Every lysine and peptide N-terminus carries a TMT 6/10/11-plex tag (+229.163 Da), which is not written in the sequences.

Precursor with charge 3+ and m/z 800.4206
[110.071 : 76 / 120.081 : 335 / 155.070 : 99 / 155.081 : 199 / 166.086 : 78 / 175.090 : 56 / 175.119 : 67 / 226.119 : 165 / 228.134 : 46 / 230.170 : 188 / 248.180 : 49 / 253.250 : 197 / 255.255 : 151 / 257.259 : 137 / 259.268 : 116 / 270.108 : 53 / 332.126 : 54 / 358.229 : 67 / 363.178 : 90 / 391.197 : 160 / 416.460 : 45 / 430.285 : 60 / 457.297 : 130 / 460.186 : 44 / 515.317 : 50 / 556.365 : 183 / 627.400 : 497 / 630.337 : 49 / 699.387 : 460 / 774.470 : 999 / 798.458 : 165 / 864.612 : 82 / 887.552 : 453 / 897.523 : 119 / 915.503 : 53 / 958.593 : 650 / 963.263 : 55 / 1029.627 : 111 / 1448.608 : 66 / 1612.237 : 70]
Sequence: QVVAFLAAMEIMAEQFPGAF (prob. 99%)
Monoisotopic mass: 2398.2268 Da
Precursor mass error: +5.5 ppm
Matched intensity: 64%
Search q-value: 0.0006
Organism: Pisum sativum
Measured neutral mass: 2398.240 Da
Termini: one end was not made by the enzyme
Residues the ladder does not order: M9-F16, P17-A19
Peak identities: y1 (166.086), y4 (391.197), b1 (358.229), b2 (457.297), b3 (556.365), b4 (627.400), b5 (774.470), b6 (887.552), b7 (958.593), b8 (1029.627), internal-PG (155.081), internal-PGA (226.119), internal-AME (332.126), internal-MAEQ (460.186), immonium F (120.081), tag ion (230.170)

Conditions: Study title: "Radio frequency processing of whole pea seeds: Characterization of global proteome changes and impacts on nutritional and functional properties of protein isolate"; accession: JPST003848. Species sampled: Lathyrus oleraceus subsp. oleraceus. The sample: material: seed protein isolate. Proteolytic enzyme: trypsin. Which instrument? Q Exactive.